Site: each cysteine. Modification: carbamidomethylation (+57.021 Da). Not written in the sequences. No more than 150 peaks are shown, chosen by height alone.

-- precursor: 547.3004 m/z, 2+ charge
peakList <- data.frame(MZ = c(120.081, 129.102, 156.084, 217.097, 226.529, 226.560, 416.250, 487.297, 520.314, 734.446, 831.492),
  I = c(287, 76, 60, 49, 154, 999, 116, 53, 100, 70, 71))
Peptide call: FDPTLPLYK
How sure: 90%
Modifications: none; Elemental formula: C54H80N10O14; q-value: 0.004; Neutral mass: 1092.586 Da; Specificity: one end was not made by the enzyme
Ion assignments: 120.081 -> imm. F, 129.102 -> y1-H2O, 416.250 -> y7++, 520.314 -> y4, 734.446 -> y6, 831.492 -> y7

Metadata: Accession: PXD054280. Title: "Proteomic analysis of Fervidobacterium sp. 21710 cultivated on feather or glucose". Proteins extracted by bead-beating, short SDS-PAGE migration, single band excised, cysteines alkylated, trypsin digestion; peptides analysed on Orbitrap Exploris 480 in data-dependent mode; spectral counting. Experimental condition: organism: Fervidobacterium sp; strain: DSM 21710; genome: CP126500. Digestion of the proteins employed trypsin. Instrument: Orbitrap Exploris 480.